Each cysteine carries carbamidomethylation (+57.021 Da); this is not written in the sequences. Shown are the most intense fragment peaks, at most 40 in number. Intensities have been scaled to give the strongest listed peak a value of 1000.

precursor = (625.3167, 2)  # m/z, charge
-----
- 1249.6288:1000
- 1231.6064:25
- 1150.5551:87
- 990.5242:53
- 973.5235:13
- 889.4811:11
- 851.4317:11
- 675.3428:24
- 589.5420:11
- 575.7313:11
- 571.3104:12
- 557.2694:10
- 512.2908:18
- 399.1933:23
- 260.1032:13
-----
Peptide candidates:
#1 VCTK(hib)YIHDK, probability 90%
Modified residues: hydroxyisobutyrylation on K4 | Elemental formula: C55H88N14O17S | Theoretical neutral mass: 1248.6173 Da | Share of listed intensity explained: 95% | Bonds covered: 6 of 8 | Protein match: Mitochondrial-processing peptidase subunit beta (Pmpcb, Q9CXT8) | Residues: 453-461 | Protein's organism: Mus musculus | Precursor neutral mass: 1248.619 Da | Residues whose order the peaks leave open: H7-K9
Annotation: 260.1032 b2+, 399.1933 y3+, 512.2908 y4+, 557.2694 b4-H2O+, 675.3428 y5+, 851.4317 b6+, 889.4811 y6+, 990.5242 y7+, 1150.5551 y8+, 1249.6288 precursor+

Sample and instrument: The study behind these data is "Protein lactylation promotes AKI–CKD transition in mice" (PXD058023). Organism(s): Mus musculus. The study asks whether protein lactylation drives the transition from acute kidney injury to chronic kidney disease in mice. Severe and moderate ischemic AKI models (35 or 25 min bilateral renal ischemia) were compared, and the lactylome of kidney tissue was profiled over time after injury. Conditions of this sample: material: kidney. The proteins underwent trypsin digestion. MS/MS acquired on timsTOF Pro. Charge deconvolution was applied to those fragments whose charge was readable.